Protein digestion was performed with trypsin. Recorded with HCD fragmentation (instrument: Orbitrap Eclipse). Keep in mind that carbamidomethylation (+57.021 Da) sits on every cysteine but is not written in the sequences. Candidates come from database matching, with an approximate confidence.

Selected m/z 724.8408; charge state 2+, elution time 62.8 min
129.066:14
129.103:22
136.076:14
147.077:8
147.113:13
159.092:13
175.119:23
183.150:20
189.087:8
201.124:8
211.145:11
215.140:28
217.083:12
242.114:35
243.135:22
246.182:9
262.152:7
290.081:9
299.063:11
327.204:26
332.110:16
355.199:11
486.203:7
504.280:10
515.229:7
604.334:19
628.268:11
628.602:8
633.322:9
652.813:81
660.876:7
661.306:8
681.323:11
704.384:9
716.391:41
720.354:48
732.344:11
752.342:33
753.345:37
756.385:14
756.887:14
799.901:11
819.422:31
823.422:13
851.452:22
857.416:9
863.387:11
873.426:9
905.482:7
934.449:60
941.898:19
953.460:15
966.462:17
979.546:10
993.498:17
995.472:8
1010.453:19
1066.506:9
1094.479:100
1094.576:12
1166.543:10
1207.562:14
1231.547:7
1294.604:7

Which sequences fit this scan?
SGPLCDVSEELSR (confidence 99%)

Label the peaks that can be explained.
y1 175.12
b3 242.11
y2 262.15
a4 327.20
b4 355.20
int(PLCD) 486.20
y4 504.28
b5 515.23
y5 633.32
y11²⁺ 652.81
y12²⁺ 681.32
y6 720.35
y7 819.42
y8 934.45
y9 1094.48
y10 1207.56
Further peaks fit a co-eluting peptide: EIIDKFTEEVVK (2+, m/z 725.40): y1 147.11, b2 243.14, y2 246.18, y6 704.38, y7 851.45, y8 979.55, y9 1094.58